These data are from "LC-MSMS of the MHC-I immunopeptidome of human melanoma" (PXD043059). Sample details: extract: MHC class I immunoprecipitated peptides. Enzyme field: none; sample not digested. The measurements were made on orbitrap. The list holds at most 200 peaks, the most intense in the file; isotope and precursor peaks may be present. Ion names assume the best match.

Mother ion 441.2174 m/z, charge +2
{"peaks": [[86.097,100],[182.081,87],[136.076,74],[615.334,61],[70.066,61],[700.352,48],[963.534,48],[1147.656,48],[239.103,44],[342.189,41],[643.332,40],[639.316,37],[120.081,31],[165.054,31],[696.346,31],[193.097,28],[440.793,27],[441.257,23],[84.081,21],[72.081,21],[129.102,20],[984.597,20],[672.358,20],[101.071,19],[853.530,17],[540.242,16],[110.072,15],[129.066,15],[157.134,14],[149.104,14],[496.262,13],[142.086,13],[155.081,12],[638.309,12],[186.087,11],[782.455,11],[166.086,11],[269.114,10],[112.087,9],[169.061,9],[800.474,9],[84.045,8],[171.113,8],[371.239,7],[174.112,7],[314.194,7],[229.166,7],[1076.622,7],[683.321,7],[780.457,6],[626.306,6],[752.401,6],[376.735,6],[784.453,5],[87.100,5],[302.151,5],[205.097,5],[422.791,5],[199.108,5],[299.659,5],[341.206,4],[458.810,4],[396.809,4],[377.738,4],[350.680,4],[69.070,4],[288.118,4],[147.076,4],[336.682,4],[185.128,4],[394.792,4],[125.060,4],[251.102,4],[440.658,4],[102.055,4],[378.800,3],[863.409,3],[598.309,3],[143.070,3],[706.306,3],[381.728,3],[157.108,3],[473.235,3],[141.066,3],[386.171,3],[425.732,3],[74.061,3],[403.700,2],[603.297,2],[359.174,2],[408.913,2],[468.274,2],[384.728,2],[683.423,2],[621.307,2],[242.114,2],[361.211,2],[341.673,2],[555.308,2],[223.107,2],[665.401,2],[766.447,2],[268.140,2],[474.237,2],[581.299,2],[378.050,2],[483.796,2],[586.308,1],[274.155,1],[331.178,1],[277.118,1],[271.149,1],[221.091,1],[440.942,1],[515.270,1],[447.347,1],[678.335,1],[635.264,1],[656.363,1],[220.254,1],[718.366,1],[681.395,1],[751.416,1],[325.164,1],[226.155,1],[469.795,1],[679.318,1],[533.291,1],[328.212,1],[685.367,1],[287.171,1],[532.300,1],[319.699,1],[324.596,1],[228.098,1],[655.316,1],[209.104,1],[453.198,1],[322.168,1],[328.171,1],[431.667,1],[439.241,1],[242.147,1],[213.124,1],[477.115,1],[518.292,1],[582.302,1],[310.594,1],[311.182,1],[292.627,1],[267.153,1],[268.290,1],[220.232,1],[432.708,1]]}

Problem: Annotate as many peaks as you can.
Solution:
mz,ion
70.07,imm(P)
84.05,imm(Q-NH3)
101.07,imm(Q)
112.09,imm(R-NH3)
120.08,imm(F)
136.08,imm(Y)
169.06,b2-NH3
182.08,y1
186.09,b2
221.09,y2-H2O
239.10,y2
302.15,int PGF
311.18,int RPG
314.19,a3
322.17,b6++
325.16,b3-NH3
341.67,b7-H2O++
342.19,b3
350.68,b7++
359.17,int PGFG
386.17,y3
432.71,parent-NH3++
439.24,b4
496.26,b5
540.24,y5
615.33,a6
626.31,b6-NH3
643.33,b6
672.36,a7
679.32,y6-NH3
683.32,b7-NH3
696.35,y6
700.35,b7

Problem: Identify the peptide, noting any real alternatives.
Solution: GQRPGFGY (confident, 99%)

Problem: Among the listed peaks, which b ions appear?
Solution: b2, b3, b4, b5, b6 and b7.

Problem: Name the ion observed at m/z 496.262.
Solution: m/z 496.262: b5, the first 5 residues (GQRPG), charge 1+.

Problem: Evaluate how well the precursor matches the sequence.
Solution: Calc. m/z 441.2169, error +1.2 ppm.

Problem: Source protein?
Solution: Myelin basic protein (MBP, P02686), residues 254 to 261.